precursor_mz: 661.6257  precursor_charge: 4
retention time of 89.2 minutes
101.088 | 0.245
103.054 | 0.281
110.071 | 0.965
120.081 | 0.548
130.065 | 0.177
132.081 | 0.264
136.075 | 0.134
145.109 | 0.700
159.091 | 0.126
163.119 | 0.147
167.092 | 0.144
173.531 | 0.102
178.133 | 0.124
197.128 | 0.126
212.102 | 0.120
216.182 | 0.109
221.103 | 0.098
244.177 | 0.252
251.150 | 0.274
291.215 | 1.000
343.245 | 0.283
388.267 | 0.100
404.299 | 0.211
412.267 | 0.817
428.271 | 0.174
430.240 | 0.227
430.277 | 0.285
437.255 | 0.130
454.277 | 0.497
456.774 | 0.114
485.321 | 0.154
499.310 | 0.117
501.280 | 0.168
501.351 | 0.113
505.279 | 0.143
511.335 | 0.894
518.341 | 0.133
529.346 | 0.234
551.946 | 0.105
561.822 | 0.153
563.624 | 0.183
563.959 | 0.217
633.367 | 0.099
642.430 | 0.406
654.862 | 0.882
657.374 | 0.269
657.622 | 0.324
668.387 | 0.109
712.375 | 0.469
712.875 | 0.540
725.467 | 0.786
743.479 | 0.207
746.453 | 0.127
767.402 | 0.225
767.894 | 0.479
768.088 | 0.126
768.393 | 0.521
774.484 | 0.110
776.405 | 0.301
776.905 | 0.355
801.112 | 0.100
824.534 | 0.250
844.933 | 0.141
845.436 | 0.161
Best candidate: [iTRAQ4plex]-VVSVLTVLHQDWLN[Ammonia-loss]GK[iTRAQ4plex]EYK[iTRAQ4plex]
Posterior probability: 0.75
Close rivals: something unlisted, probability 0.25
Measured neutral mass: 2642.474 Da
What each peak is:
291.215 → y1
454.277 → y2
456.774 → y5++
505.279 → y6++
561.822 → y7++
654.862 → y8++
712.375 → y9++
776.405 → y10++
844.933 → y11++
563.624 → y11+++
244.177 → b1
343.245 → b2
430.277 → b3
529.346 → b4
642.430 → b5
743.479 → b6
668.387 → b11++
437.255 → y2-NH3
767.402 → y10-H2O++
767.894 → y10-NH3++
412.267 → b3-H2O
511.335 → b4-H2O
725.467 → b6-H2O
824.534 → b7-H2O
216.182 → a1
501.351 → a4
657.374 → precursor-NH3++++
251.150 → int. LH
110.071 → imm(H)
136.075 → imm(Y)
159.091 → imm(W)
145.109 → whole tag
563.959 → y11+++ iso1
657.622 → precursor-NH3++++ iso1
712.875 → y9++ iso1
768.393 → y10-NH3++ iso1
776.905 → y10++ iso1
845.436 → y11++ iso1

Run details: The sample under study is from Homo sapiens. Conditions of this sample: material: brain vessel tissue; groups in itraq mix: control and three intracranial aneurysm subgroups (pooled). Digestion of the proteins employed trypsin. Acquired on LTQ Orbitrap with HCD.